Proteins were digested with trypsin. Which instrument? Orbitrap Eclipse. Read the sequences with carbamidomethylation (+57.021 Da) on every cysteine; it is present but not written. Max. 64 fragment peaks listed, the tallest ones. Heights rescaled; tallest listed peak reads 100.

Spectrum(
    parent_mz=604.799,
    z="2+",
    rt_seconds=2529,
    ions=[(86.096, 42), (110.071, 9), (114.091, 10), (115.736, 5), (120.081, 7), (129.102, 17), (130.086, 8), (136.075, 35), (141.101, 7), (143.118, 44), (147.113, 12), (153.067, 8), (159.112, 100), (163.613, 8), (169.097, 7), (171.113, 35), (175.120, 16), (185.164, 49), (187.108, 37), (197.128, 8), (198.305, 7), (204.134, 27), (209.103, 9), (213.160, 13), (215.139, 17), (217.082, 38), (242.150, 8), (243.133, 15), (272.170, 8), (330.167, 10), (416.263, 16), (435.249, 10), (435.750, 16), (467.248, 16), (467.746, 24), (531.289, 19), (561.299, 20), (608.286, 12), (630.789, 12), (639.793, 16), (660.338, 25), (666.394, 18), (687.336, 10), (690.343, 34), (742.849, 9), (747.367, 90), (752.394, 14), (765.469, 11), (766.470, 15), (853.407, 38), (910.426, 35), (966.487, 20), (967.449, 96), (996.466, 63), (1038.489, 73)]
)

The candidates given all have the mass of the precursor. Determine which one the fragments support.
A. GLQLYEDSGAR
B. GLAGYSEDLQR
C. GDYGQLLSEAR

Best fit: B
Matches among the b and y ions: 4 for A, 10 for B and 2 for C.

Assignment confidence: very high, 99%
Assignments: Imm-L/I (86.10); Imm-Y (136.08); a2 (143.12); b2 (171.11); y1 (175.12); int. SE (217.08); b3 (242.15); y3 (416.26); y4 (531.29); y5 (660.34); y6 (747.37); y7 (910.43); y8 (967.45); y9 (1038.49)